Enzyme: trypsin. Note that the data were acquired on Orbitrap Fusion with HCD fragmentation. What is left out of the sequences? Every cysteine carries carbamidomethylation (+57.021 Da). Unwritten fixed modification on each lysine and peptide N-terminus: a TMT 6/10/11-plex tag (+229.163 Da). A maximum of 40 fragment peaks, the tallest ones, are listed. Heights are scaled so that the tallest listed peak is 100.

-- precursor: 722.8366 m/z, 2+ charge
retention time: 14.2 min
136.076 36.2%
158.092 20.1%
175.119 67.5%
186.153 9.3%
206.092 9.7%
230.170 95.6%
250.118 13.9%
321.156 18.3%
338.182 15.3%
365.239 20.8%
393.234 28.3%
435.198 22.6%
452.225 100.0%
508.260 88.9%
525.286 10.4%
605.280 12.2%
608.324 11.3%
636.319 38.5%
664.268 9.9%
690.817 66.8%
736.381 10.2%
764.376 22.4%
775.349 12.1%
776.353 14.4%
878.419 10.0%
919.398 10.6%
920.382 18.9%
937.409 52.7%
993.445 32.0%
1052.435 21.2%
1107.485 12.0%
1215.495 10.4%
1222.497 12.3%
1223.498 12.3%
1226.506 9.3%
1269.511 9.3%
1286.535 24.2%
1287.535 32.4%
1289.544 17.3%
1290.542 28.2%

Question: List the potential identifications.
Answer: {"YDQQNDNYR": 0.99}

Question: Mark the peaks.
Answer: 452.23: y3 | 230.17: cleaved tag | 508.26: b2 | 175.12: y1 | 937.41: y7 | 636.32: b3 | 136.08: Y immonium | 993.45: b6 | 393.23: b1 | 435.20: y3-NH3 | 764.38: b4 | 1052.44: y8 | 365.24: a1 | 158.09: y1-NH3 | 920.38: y7-NH3 | 321.16: y2-NH3 | 338.18: y2 | 1107.49: b7 | 608.32: a3 | 919.40: y7-H2O | 736.38: a4 | 878.42: b5 | 664.27: y5-NH3

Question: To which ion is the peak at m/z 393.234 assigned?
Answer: m/z 393.234 is labelled b1, which refers to the first residue (Y), charge 1+.